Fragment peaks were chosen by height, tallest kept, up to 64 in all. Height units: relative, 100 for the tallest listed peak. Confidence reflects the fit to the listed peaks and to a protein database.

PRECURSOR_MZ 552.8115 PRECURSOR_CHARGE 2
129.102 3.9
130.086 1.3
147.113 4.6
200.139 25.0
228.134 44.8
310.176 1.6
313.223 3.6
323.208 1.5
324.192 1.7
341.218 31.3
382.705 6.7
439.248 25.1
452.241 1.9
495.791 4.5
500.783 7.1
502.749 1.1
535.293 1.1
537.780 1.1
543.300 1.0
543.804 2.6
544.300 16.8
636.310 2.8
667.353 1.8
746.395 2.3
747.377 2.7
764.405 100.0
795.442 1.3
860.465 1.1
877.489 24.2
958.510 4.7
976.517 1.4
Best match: NLLPNRSYK [confident, 99%]
Calculated monoisotopic mass: 1103.6087 Da | Precursor mass error: -0.3 ppm | Explained intensity: 95% | Neutral mass: 1103.608 Da | Order not fixed by the main ion series: N5-S7
Fragment annotation:
129.102 3.9 "y1-H2O"
130.086 1.3 "y1-NH3"
147.113 4.6 "y1"
200.139 25.0 "a2"
228.134 44.8 "b2"
310.176 1.6 "y2"
313.223 3.6 "a3"
323.208 1.5 "b3-H2O"
324.192 1.7 "b3-NH3"
341.218 31.3 "b3"
382.705 6.7 "y6++"
439.248 25.1 "y7++"
452.241 1.9 "none"
495.791 4.5 "y8++"
500.783 7.1 "none"
502.749 1.1 "none"
535.293 1.1 "b5-NH3"
537.780 1.1 "none"
543.300 1.0 "none"
543.804 2.6 "p-H2O++"
544.300 16.8 "p-NH3++"
636.310 2.8 "none"
667.353 1.8 "y5"
746.395 2.3 "y6-H2O"
747.377 2.7 "y6-NH3"
764.405 100.0 "y6"
795.442 1.3 "b7"
860.465 1.1 "y7-NH3"
877.489 24.2 "y7"
958.510 4.7 "b8"
976.517 1.4 "none"

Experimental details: Conditions of this sample: run type: standard. The experiment used HCD for fragmentation. The peptides are synthetic standards.